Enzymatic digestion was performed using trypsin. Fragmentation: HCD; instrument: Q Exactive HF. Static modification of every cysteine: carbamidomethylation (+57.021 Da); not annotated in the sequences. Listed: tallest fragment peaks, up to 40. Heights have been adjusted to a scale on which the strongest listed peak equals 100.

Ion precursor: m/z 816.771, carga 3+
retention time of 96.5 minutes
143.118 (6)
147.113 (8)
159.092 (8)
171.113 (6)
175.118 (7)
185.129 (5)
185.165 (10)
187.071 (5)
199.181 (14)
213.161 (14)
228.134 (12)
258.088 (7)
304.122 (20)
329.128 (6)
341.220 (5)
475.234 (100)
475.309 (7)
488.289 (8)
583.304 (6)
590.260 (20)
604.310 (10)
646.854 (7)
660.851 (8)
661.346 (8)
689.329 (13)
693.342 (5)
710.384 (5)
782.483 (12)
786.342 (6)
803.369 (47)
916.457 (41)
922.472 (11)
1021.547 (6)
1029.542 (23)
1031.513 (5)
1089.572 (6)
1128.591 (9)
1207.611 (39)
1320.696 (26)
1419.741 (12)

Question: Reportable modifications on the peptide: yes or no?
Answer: No modifications to list.

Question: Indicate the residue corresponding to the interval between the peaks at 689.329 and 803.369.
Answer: Between the peaks lies a gap of 114.040, matching asparagine (N), for which the residue mass is 114.043.

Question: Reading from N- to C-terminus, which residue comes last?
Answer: Lysine [K].

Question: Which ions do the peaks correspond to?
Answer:
147.113,y1 +K
475.234,y4 +PCA
590.260,y5 +D
689.329,y6 +V
803.369,y7 +N
916.457,y8 +I
1029.542,y9 +L
583.304,b5
922.472,b8 +PEL
1021.547,b9 +V
1207.611,b11 +EG
604.310,b11++
1320.696,b12 +L
660.851,b12++
710.384,b13++ +V
786.342,y7-NH3
143.118,GL-CO internal
171.113,GL internal
185.129,AL internal
185.165,LV-CO internal
187.071,EG internal
213.161,LV internal
228.134,LN internal
329.128,PCA internal
341.220,LIN internal

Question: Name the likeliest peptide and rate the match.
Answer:
#1 FALNHPELVEGLVLINVDPCAK: 99%

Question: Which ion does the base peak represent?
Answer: m/z 475.234 corresponds to y4, i.e. the last 4 residues (PCAK), charge 1+.

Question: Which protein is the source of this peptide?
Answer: Protein NDRG3 (NDRG3, A7MB28), residues 147 to 168.

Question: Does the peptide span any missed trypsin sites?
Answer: Zero missed sites.

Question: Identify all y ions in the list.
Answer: y1, y4, y5, y6, y7, y8 and y9.